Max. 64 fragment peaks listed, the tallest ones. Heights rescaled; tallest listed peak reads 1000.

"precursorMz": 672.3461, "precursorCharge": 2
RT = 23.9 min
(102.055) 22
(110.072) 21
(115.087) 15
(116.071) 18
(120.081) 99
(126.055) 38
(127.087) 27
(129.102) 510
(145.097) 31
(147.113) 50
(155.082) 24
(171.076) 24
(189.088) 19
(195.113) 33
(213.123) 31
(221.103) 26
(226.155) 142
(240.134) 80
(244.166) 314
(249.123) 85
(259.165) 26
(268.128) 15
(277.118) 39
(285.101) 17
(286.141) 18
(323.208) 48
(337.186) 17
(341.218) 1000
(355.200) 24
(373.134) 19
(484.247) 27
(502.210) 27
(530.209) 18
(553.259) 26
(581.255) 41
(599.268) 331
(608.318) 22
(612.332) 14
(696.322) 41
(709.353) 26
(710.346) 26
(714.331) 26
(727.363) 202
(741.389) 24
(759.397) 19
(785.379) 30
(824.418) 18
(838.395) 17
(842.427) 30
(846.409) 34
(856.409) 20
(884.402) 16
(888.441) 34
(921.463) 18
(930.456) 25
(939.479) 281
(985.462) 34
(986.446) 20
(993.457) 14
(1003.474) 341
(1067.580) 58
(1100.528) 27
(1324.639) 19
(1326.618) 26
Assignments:
* 147.113 = y1+ +K
* 244.166 = y2+ +P
* 341.218 = y3+ +P
* 714.331 = y6+ +EED
* 842.427 = y7+ +K
* 939.479 = y8+ +P
* 1067.580 = y9+ +K
* 277.118 = b2+ +FE
* 759.397 = b6+
* 888.441 = b7+ +E
* 1003.474 = b8+ +D
* 1100.528 = b9+ +P
* 129.102 = y1-H2O+
* 226.155 = y2-H2O+
* 323.208 = y3-H2O+
* 696.322 = y6-H2O+
* 824.418 = y7-H2O+
* 921.463 = y8-H2O+
* 741.389 = b6-H2O+
* 985.462 = b8-H2O+
* 986.446 = b8-NH3+
* 249.123 = a2+
* 195.113 = PP internal
* 337.186 = EKP-H2O internal
* 355.200 = EKP internal
* 599.268 = PKEED internal
* 102.055 = E immonium
* 120.081 = F immonium
First choice: FEKPKEEDPPK
Posterior probability: 0.99
Modifications: none
Precursor error: +0.6 ppm
Neutral mass: 1342.678 Da
Order taken from the database: F1-E2

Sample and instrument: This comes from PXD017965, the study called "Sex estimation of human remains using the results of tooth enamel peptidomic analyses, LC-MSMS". Origin (species): Homo sapiens. Recorded for this sample: material: tooth enamel (archaeological remains). The experiment did not involve protease digestion of the sample. Run on Q Exactive.